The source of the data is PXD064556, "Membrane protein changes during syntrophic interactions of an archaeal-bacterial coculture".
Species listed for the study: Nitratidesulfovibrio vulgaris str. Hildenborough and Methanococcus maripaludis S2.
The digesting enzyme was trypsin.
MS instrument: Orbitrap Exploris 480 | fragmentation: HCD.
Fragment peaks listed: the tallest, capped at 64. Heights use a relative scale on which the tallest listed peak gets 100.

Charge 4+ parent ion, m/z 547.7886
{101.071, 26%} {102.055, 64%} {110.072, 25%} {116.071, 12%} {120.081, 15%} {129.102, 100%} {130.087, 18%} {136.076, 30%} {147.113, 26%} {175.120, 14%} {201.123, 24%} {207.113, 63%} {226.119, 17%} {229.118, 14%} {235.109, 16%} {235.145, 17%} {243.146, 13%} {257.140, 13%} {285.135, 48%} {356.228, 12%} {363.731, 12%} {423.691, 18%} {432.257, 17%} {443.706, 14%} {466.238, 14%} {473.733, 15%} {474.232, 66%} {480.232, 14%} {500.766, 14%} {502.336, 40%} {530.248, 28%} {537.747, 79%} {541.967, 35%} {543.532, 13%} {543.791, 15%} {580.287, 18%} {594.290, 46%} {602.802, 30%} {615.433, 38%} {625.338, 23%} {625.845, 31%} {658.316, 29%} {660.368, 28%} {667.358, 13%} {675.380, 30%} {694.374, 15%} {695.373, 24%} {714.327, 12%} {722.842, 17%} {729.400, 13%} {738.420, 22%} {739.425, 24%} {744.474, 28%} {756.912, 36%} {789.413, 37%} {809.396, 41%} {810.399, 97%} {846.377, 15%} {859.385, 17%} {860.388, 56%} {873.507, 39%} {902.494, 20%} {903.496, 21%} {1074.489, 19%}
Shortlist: {"STHNKYDIDLQEELNKIK": "near certain"}
PTMs: none | Share of listed intensity explained: 39% | Source protein: Uncharacterized protein (MMP0991, Q6LYK0) | Residues: 405-422 | Organism: Methanococcus maripaludis | Observed mass: 2187.125 Da | Stretches of unproven order: S1-T2, H3-Y6, E13-L14, N15-I17
What each peak is:
y(1)-H2O: 129.102
b(9)++: 537.747
E immonium: 102.055
b(10)++: 594.290
y(4): 502.336
y(7): 873.507
Y immonium: 136.076
b(11)++: 658.316
Q immonium: 101.071
y(1): 147.113
H immonium: 110.072
b(9): 1074.489
b(7)++: 423.691
y(1)-NH3: 130.087
b(12)++: 722.842
b(7): 846.377
y(16)++++: 500.766
b(8)++: 480.232
y(16)+++: 667.358
p-NH3++++: 543.532
y(12)++: 729.400
y(6)-H2O++: 363.731
b(6)-NH3: 714.327
int LNK: 356.228
Probable second peptide in the scan: KYVYALLEIDKER/3 at m/z 547.31, with y(1) 175.120, y(3) 432.257, b(5) 625.338, y(5) 660.368, b(6) 738.420, y(6) 789.413, y(7) 902.494